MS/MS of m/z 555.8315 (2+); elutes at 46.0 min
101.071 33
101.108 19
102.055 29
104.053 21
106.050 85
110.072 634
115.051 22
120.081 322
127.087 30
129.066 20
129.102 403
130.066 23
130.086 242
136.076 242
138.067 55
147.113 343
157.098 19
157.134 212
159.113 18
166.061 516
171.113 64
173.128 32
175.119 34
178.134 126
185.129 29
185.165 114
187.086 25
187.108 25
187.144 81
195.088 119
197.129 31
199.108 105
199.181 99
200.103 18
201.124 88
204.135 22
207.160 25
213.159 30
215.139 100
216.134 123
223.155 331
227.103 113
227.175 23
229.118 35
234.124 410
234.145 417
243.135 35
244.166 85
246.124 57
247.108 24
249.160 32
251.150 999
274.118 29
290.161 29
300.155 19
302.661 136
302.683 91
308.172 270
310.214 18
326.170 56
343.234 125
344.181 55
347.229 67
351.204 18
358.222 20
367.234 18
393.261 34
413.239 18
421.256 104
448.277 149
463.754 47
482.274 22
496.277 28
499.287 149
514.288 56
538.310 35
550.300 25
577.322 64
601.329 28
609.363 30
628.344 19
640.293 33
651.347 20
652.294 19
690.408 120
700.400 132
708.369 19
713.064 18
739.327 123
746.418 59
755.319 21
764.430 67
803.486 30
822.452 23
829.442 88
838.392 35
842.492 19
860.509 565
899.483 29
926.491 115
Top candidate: LHGILETLSK
Assignment confidence: 0.99
Modifications: none
Calculated mass: 1109.6445 Da
Precursor mass error: +3.6 ppm
Bond coverage: 9 of 9
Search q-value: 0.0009
Precursor neutral mass: 1109.648 Da
Order taken from the database: none
Fragment matches: 101.108 imm K | 102.055 imm E | 110.072 imm H | 129.102 y1-H2O | 130.086 y1-NH3 | 147.113 y1 | 171.113 internal GI | 173.128 internal LS-CO | 187.144 internal TL-CO | 195.088 internal HG | 197.129 internal TL-H2O | 199.181 internal IL-CO | 201.124 internal LS | 215.139 internal TL | 216.134 y2-H2O | 223.155 a2 | 227.175 internal IL | 234.145 y2 | 243.135 internal LE | 251.150 b2 | 290.161 b3-H2O | 308.172 b3 | 326.170 internal LET-H2O | 344.181 internal LET | 347.229 y3 | 393.261 a4 | 413.239 internal GILE | 421.256 b4 | 448.277 y4 | 499.287 y9^2 | 577.322 y5 | 690.408 y6 | 746.418 b7-H2O | 764.430 b7 | 803.486 y7 | 842.492 y8-H2O | 860.509 y8

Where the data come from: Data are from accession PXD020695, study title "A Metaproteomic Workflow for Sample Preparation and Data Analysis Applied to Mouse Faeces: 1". Sample conditions: organism: mouse gut metagenome; material: faeces. Enzymatic digestion was performed using trypsin. Precursors were fragmented using HCD; instrument: Q Exactive HF.